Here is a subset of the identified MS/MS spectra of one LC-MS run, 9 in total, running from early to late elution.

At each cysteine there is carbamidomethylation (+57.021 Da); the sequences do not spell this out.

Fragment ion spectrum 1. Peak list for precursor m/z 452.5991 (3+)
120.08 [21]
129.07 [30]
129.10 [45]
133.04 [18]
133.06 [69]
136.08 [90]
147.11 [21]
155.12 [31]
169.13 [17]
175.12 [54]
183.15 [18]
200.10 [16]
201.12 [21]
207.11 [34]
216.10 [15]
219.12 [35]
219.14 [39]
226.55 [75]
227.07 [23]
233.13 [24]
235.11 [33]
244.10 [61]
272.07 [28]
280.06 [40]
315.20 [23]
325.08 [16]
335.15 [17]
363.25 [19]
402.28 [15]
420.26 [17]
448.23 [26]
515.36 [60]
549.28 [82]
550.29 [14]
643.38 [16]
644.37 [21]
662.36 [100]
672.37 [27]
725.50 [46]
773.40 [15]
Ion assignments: 175.12 y1 +R, 402.28 y3 +VK, 515.36 y4 +L, 725.50 y6 +PI, 363.25 y6(2+), 219.12 a2
Candidate: M(+15.99)VAAGANPILVKR
Reliability: 90%
Observed mass: 1354.775 Da

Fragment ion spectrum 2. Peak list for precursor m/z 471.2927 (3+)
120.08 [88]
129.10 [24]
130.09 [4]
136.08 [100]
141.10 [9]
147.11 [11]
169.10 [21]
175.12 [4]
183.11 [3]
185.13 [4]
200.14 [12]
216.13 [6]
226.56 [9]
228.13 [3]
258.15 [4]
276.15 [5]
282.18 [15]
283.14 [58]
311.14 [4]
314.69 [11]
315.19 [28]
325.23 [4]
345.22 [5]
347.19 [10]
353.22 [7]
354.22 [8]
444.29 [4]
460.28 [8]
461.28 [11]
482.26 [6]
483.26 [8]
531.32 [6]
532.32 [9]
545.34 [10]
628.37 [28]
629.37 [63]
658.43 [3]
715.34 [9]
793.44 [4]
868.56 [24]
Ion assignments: 175.12 y1 +R, 345.22 y3 +VA, 444.29 y4 +V, 545.34 y5 +T, 658.43 y6 +I, 868.56 y8 +PL, 228.13 b2 +IN, 200.14 a2
Candidate: INTSKPLITVVAR
Reliability: 90%
Observed mass: 1410.856 Da
Apparently also in the isolation window: FYPALAEK [z=2] - 147.11 y1, 276.15 y2, 311.14 b2, 347.19 y3, 460.28 y4, 531.32 y5, 628.37 y6

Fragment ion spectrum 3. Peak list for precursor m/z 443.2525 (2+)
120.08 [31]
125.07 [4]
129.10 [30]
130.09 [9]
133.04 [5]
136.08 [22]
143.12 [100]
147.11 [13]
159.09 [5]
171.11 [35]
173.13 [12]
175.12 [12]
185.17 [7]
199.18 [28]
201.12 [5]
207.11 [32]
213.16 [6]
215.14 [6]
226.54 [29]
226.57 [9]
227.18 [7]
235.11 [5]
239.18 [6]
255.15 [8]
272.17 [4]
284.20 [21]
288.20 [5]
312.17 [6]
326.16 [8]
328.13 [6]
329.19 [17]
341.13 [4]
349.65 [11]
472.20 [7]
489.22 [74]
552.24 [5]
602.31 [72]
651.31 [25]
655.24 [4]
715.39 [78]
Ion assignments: 175.12 y1 +R, 272.17 y2 +P, 329.19 y3 +G, 489.22 y4 +C, 602.31 y5 +L, 715.39 y6 +L, 171.11 b2 +GI, 284.20 b3 +L, 255.15 y2-NH3, 312.17 y3-NH3, 472.20 y4-NH3, 143.12 a2, 199.18 int. IL-CO, 227.18 int. IL, 133.04 immonium C(cam)
Candidate: GILLCGPR
Reliability: 99%
Observed mass: 884.490 Da

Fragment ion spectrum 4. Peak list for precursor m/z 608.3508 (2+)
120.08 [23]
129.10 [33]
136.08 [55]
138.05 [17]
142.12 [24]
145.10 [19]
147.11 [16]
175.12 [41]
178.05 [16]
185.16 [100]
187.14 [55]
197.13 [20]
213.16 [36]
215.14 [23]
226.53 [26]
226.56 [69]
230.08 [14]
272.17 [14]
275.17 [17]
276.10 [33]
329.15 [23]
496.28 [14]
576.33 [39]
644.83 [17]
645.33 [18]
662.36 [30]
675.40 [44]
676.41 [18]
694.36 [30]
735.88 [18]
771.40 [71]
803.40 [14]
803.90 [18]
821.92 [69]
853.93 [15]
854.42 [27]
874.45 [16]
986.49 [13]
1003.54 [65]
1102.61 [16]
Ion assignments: 147.11 y1 +K, 275.17 y2 +Q, 576.33 y5 +STL, 675.40 y6 +V, 1003.54 y9 +DNV, 1102.61 y10 +V, 213.16 b2 +IV, 129.10 y1-H2O, 185.16 a2, 329.15 int. VDN
Candidate: IVDNVVSTLQK
Reliability: 99%
Observed mass: 1214.687 Da

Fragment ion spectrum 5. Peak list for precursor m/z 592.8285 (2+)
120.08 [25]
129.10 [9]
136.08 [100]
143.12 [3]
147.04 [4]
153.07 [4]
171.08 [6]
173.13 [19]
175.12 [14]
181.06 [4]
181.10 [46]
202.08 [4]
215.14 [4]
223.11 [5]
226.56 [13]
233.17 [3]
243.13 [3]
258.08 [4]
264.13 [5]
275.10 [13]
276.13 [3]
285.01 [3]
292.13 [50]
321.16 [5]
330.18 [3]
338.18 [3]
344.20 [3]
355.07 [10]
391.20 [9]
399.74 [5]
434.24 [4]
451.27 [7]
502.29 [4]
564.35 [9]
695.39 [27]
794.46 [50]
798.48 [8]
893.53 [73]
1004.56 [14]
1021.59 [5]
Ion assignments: 175.12 y1 +R, 338.18 y2 +Y, 451.27 y3 +L, 564.35 y4 +L, 695.39 y5 +M, 794.46 y6 +V, 893.53 y7 +V, 1021.59 y8 +Q, 292.13 b2 +YQ, 391.20 b3 +V, 321.16 y2-NH3, 434.24 y3-NH3, 1004.56 y8-NH3, 275.10 b2-NH3, 264.13 a2, 330.18 int. VVM, 344.20 int. VML, 136.08 immonium Y
Candidate: YQVVMLLYR
Reliability: 99%
Observed mass: 1183.642 Da

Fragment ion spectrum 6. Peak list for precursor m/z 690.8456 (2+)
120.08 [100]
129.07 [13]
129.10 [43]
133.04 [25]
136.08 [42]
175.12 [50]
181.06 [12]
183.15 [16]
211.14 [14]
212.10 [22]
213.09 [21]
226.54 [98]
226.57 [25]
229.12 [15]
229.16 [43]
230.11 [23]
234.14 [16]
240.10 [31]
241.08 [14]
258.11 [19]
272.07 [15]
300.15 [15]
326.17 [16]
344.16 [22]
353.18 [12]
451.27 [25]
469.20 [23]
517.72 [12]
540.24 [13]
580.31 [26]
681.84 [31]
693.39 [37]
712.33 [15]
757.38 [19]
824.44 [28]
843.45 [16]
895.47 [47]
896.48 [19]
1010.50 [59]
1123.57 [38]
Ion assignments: 175.12 y1 +R, 451.27 y3 +YI, 580.31 y4 +E, 693.39 y5 +I, 824.44 y6 +M, 895.47 y7 +A, 1010.50 y8 +D, 1123.57 y9 +I, 258.11 b2 +QE, 240.10 b2-H2O, 241.08 b2-NH3, 353.18 b3-H2O, 469.20 b4-NH3, 540.24 b5-NH3, 230.11 a2, 681.84 parent-H2O(2+), 229.12 int. ID, 300.15 int. IDA, 136.08 immonium Y
Candidate: QEIDAMIEYIR
Reliability: 99%
Observed mass: 1379.677 Da

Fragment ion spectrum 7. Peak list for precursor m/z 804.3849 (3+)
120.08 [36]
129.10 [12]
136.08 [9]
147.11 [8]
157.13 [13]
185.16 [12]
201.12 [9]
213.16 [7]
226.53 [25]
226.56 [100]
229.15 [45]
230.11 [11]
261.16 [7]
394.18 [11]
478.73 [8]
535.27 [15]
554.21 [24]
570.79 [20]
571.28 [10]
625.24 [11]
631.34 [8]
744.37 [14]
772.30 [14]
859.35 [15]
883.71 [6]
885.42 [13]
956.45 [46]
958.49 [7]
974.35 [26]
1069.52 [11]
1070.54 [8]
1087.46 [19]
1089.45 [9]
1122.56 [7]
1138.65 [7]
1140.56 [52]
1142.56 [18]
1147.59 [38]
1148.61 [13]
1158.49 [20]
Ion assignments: 147.11 y1 +K, 394.18 y3 +CS, 554.21 y4 +C, 625.24 y5 +A, 772.30 y6 +F, 859.35 y7 +S, 974.35 y8 +D, 1087.46 y9 +I, 1158.49 y10 +A, 744.37 b7, 956.45 b9 +PD, 478.73 b9(2+), 1069.52 b10 +L, 535.27 b10(2+), 1140.56 b11 +A, 570.79 b11(2+), 129.10 y1-H2O, 1122.56 b11-H2O, 157.13 a2, 120.08 immonium F, 136.08 immonium Y
Candidate: ALAHTYSPDLAIAIDSFACCSK
Reliability: 99%
Observed mass: 2410.133 Da

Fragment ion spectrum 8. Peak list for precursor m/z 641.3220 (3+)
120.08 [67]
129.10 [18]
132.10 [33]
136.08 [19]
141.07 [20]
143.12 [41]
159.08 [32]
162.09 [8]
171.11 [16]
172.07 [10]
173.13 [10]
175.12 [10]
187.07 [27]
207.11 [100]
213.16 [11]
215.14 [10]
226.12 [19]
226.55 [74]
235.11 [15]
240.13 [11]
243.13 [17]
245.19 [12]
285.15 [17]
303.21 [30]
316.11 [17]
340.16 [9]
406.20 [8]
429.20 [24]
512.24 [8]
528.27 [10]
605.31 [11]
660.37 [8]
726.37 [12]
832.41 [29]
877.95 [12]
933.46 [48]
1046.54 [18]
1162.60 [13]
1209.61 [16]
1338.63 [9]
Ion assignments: 175.12 y1 +R, 303.21 y2 +K, 660.37 y5 +LED, 832.41 y7 +GD, 933.46 y8 +T, 1046.54 y9 +L, 1209.61 y10 +Y, 605.31 y10(2+), 1338.63 y11 +E, 726.37 y12(2+) +L, 187.07 b2 +GE, 159.08 a2, 285.15 int. NGL, 406.20 int. LEY, 136.08 immonium Y
Candidate: GENGLLEYLTGDLEDKR
Reliability: 99%
Observed mass: 1920.944 Da

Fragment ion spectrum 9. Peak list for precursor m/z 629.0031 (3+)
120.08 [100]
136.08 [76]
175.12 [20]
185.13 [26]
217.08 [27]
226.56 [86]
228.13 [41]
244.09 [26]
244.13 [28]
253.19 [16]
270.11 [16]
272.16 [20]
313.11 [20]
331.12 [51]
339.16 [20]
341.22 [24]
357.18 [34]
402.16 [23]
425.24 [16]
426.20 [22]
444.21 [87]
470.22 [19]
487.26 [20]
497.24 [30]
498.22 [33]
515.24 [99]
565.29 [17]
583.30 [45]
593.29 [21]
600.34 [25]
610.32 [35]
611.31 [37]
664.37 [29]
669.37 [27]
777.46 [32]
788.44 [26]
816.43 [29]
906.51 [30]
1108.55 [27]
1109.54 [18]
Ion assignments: 175.12 y1 +R, 664.37 y5, 777.46 y6 +L, 906.51 y7 +E, 669.37 b6, 816.43 b7 +F, 1108.55 b9 +YE, 611.31 b10(2+) +L, 788.44 a7, 120.08 immonium F, 136.08 immonium Y
Candidate: RPTLSNFYELFQITR
Reliability: 90%
Observed mass: 1883.987 Da

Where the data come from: The sample derives from Fervidobacterium changbaicum. Experimental condition: strain: CBS-1; genome: CP026721. The proteins had been digested by trypsin. Mass spectrometer: Orbitrap Exploris 480.